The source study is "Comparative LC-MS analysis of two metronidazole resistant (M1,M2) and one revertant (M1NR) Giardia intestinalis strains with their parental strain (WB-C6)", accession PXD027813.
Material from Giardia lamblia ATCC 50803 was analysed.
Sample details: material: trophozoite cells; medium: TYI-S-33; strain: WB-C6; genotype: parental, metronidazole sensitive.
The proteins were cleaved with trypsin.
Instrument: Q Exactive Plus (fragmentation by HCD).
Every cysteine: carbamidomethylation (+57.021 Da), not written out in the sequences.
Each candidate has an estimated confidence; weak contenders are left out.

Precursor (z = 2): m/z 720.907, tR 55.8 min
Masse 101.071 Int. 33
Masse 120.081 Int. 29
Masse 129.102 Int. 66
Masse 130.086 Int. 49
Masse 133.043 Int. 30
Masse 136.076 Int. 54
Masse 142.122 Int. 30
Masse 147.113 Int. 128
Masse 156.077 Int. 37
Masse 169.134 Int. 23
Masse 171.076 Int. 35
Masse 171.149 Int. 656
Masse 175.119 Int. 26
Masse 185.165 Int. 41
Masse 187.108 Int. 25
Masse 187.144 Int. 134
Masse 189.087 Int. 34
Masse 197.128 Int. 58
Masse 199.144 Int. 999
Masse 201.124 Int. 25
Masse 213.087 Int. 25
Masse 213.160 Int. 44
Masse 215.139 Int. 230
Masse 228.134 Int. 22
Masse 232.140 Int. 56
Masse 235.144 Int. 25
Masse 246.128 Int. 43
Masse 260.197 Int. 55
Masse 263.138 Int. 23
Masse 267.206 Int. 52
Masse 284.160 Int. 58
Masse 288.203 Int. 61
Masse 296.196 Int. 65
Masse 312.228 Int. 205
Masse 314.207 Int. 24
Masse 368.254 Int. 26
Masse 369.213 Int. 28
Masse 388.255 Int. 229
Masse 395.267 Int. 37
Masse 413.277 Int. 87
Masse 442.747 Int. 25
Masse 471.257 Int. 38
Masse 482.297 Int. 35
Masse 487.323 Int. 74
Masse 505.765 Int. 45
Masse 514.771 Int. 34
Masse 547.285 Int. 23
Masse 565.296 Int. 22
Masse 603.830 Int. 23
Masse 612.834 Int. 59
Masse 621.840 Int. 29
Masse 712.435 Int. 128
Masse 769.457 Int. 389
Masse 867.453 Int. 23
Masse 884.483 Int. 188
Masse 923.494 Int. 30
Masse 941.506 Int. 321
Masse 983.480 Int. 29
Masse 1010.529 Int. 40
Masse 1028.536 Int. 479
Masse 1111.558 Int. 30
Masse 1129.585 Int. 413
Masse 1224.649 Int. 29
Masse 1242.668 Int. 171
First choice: VVLTSGN[Deamidated]GPQVGAIK
Assignment confidence: very high
Modifications: deamidation on N7; Molecular formula: C63H109N17O21; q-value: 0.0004; Source protein: Carbamate kinase (GL50803_0016453, A8BB85); Position in protein: 49-63
Fragment annotation: b2 = 199.144, a2 = 171.149, y11 = 1028.536, y12 = 1129.585, y8 = 769.457, y10 = 941.506, int(LT) = 215.139, y4 = 388.255, b3 = 312.228, y9 = 884.483, y13 = 1242.668, int(LT-CO) = 187.144, y7 = 712.435, y1 = 147.113, b4 = 413.277, y5 = 487.323, y1-H2O = 129.102, y13-H2O++ = 612.834, int(LT-H2O) = 197.128, y2 = 260.197, y1-NH3 = 130.086, y11-H2O++ = 505.765, int(VL) = 213.160, int(VL-CO) = 185.165, y11-H2O = 1010.529, y10++ = 471.257, b4-H2O = 395.267, b5-H2O = 482.297, int(TS-H2O) = 171.076, int(TS) = 189.087, y11++ = 514.771, Q immonium = 101.071, y13-H2O = 1224.649, y13++ = 621.840, y9++ = 442.747, y3-NH3 = 314.207, y9-NH3 = 867.453, int(QV) = 228.134, y12++ = 565.296